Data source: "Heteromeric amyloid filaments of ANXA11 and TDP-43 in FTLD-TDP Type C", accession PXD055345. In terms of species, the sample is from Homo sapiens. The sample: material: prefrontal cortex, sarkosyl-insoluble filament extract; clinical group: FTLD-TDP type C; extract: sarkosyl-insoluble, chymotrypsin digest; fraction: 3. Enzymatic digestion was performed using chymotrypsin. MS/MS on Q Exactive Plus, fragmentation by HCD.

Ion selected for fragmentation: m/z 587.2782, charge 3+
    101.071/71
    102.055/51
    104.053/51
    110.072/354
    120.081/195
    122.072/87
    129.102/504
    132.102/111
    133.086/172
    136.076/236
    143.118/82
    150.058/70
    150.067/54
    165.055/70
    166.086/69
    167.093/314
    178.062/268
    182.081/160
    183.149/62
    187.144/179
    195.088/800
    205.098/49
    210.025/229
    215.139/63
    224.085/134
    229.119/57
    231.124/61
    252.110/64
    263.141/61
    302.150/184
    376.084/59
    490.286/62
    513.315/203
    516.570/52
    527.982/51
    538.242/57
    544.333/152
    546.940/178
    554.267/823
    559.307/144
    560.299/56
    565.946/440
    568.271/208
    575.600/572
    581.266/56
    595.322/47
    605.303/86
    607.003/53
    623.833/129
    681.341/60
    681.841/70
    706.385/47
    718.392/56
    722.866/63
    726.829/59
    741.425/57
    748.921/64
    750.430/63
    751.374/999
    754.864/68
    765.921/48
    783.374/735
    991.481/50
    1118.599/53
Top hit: GHGM(ox)DRVGSEIERMGL (very high, 99%)
Modifications: oxidation on M4
Elemental formula: C70H118N24O25S2
Cleavages seen: 9 of 15
Taxon: Homo sapiens
Neutral mass: 1758.813 Da
Order taken from the database: R6-V7, G8-E10, E12-G15
Fragment matches: 102.055 [immonium E], 104.053 [immonium M], 110.072 [immonium H], 132.102 [y1], 167.093 [a2], 195.088 [b2], 252.110 [b3], 565.946 [precursor-CH4SO³⁺], 568.271 [y15³⁺], 605.303 [y5], 623.833 [y11²⁺], 681.341 [y12²⁺], 681.841 [y12²⁺ 13C], 718.392 [y6], 722.866 [y13-CH4SO²⁺], 751.374 [y14-CH4SO²⁺], 754.864 [y13²⁺], 783.374 [y14²⁺], 991.481 [y9]